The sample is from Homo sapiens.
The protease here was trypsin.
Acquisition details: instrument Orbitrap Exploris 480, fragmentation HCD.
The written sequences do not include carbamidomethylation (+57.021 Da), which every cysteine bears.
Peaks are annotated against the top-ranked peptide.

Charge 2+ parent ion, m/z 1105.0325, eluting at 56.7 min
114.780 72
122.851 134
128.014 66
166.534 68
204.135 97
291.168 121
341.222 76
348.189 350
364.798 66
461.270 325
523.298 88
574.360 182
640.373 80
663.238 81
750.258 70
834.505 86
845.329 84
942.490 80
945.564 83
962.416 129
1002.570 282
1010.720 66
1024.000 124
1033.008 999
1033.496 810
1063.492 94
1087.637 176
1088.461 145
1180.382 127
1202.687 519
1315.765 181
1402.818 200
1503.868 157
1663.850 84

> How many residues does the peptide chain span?
23 residues.

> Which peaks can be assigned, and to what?
y2 +GK 204.135; y3 +S 291.168; y4 +G 348.189; y5 +L 461.270; y6 +I 574.360; y11 1002.570; y13 +VT 1202.687; y14 +I 1315.765; y15 +S 1402.818; y16 +T 1503.868; y17 +C 1663.850; y21^2 1033.008; y21-18^2 1024.000; b11-18 1088.461; internal-NII 341.222

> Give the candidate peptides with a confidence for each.
GSPGSCCTSIVTGGSNIILGSGK
Estimated confidence: secure
Lower-ranked matches: n/a

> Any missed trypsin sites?
No site was missed.

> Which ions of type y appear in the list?
y2, y3, y4, y5, y6, y11, y13, y14, y15, y16, y17 and y21.

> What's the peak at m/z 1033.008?
mz=1033.008; ion=y21^2; description=the last 21 residues (PGSCCTSIVTGGSNIILGSGK), charge 2+